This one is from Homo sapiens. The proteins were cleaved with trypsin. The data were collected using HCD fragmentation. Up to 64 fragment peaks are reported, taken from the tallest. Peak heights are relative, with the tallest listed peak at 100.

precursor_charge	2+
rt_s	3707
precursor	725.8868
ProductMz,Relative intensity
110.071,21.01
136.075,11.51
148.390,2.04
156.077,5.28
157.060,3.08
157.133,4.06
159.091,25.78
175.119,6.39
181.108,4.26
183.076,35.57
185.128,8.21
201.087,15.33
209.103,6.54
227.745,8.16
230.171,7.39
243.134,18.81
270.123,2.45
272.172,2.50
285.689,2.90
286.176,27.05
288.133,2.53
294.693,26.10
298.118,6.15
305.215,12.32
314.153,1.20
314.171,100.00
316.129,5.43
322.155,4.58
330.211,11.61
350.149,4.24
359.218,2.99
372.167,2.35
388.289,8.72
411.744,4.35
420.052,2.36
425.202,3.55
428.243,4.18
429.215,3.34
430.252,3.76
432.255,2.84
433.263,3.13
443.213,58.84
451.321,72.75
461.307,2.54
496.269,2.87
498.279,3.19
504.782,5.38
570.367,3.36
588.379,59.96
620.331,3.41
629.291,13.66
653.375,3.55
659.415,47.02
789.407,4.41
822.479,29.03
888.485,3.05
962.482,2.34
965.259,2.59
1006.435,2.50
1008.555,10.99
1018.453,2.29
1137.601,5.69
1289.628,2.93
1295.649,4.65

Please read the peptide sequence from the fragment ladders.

With m/z 725.8868 and charge 2+, the precursor has a neutral mass of 1449.759 Da.

y series (read from the C-terminus; start 19.018, water plus a proton):
y1 451.321: +432.303 = K(+304.21)
y2 588.379: +137.058 = H
y3 659.415: +71.036 = A
y4 822.479: +163.064 = Y
y5 1008.555: +186.076 = W
y6 1137.601: +129.046 = E
Final y -> MH+: 313.17 = a gap, not read here

b ions: N-terminus first, starting mass one proton (1.007):
b2 201.087: +200.080 = a gap (could be A + E, in either order)
b3 314.171: +113.084 = L/I
b4 443.213: +129.042 = E
b5 629.291: +186.078 = W

Sequence with mass gaps: <200.080>LEWYAHK(tmtpro). I and L are not distinguished.

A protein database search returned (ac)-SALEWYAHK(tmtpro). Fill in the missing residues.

200.080 = (ac)-SA (calculated 200.080)
Calculated mass 1449.758 Da; observed 1449.759 Da.

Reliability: very strong, 99%
Labelled peaks: 451.321 y1, 588.379 y2, 659.415 y3, 822.479 y4, 411.744 y4²⁺, 1008.555 y5, 504.782 y5²⁺, 1137.601 y6, 201.087 b2, 314.171 b3, 443.213 b4, 629.291 b5, 570.367 y2-H2O, 496.269 y5-NH3²⁺, 183.076 b2-H2O, 425.202 b4-H2O, 286.176 a3, 157.133 int AL-CO, 181.108 int AH-CO, 185.128 int AL, 209.103 int AH, 243.134 int LE, 288.133 int EW-CO, 298.118 int EW-H2O, 316.129 int EW, 322.155 int WY-CO, 350.149 int WY, 372.167 int YAH, 429.215 int LEW, 110.071 imm. H, 136.075 imm. Y, 159.091 imm. W, 305.215 cleaved tag